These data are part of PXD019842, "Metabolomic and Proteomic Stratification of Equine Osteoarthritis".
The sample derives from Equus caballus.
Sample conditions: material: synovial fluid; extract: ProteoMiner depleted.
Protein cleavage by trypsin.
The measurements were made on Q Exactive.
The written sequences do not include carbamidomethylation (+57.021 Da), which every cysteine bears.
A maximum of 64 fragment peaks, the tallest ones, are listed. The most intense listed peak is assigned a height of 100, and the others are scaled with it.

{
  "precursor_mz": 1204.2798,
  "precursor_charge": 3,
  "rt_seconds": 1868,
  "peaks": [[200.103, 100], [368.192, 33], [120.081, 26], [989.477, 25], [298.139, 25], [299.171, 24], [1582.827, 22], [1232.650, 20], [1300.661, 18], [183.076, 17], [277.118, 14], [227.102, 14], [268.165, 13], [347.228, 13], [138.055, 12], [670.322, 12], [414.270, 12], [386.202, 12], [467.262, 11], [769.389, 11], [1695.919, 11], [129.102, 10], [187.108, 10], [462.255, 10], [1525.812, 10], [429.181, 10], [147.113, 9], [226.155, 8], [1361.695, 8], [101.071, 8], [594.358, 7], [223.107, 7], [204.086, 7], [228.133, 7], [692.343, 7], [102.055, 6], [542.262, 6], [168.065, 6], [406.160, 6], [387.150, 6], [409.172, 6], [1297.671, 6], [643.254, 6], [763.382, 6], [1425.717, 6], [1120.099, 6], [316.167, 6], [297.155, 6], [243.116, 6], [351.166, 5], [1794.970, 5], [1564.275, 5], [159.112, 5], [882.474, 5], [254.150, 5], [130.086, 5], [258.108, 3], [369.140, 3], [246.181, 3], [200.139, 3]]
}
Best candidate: AQVSVFEEGAEPEAMLQVLGPKPTLPEATEDTVK, probability 99%
Share of listed intensity explained: 82% | Bond coverage: 17 of 33 | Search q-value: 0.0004 | From protein: Gelsolin (GSN, Q28372) | Location: 205-238 | Organism: Equus caballus | Measured neutral mass: 3609.818 Da | Order not fixed by the main ion series: A1-Q2, V5-E7, E8-E11, P12-Q17, P21-K22, P23-L25, P26-E27, T29-E30
Peak labels: b2 200.103, b4-H2O 368.192, imm(F) 120.081, y9 989.477, AEP internal 298.139, b3 299.171, y15 1582.827, y23^2+ 1232.650, y12 1300.661, b2-NH3 183.076, FE internal 277.118, EP internal 227.102, LGP internal 268.165, y3 347.228, PEAMLQ internal 670.322, b4 386.202, b5-H2O 467.262, y16 1695.919, y1-H2O 129.102, VS internal 187.108, y4 462.255, y14 1525.812, PEAM internal 429.181, y1 147.113, PK internal 226.155, imm(Q) 101.071, QV internal 228.133, y6 692.343, imm(E) 102.055, PEAML internal 542.262, FEE internal 406.160, EEGA internal 387.150, PEATED internal 643.254, y7 763.382, y27^2+ 1425.717, AML internal 316.167, y17 1794.970, VS-CO internal 159.112, y1-NH3 130.086, EGA internal 258.108, y2 246.181, QV-CO internal 200.139